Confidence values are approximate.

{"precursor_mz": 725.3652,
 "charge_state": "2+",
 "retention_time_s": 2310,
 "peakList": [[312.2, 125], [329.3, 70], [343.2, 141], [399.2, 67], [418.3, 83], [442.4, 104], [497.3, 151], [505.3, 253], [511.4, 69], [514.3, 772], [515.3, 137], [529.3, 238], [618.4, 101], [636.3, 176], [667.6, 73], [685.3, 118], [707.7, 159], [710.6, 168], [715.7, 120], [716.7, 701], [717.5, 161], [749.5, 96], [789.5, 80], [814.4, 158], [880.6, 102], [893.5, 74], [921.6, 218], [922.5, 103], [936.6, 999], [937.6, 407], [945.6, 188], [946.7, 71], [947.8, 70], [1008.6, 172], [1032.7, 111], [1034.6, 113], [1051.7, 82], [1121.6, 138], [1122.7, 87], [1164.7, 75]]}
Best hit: RELDFMELSPGR, highly likely, 90%
Chemical formula: C62H100N18O20S
Explained intensity: 63%
Bond coverage: 7 of 11
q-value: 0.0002
From protein: RESC1/2 CYTH-like domain-containing protein (28H13.250, Q586X1)
Organism: Trypanosoma brucei
Order not fixed by the main ion series: R1-E2, M6-E7, P10-R12
Peak identities:
329.3 y3 +PGR
529.3 y5 +LS
789.5 y7 +ME
936.6 y8 +F
1051.7 y9 +D
1164.7 y10 +L
514.3 b4
921.6 b7 +FME
1034.6 b8 +L
1121.6 b9 +S
312.2 y3-17
511.4 y5-18
497.3 b4-17
893.5 a7
716.7 precursor-18^2+
515.3 b4 13C
922.5 b7 13C
937.6 y8 13C
1122.7 b9 13C

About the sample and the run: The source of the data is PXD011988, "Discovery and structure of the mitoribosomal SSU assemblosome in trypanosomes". The biological source of the sample is Trypanosoma brucei brucei TREU927. Conditions of this sample: strain: TREU927; material: affinity-purified mitoribosomal small subunit assembly intermediate. For digestion, trypsin was used. Instrument of acquisition: LTQ Orbitrap Elite. Expect fragment mass errors of up to 0.5 m/z.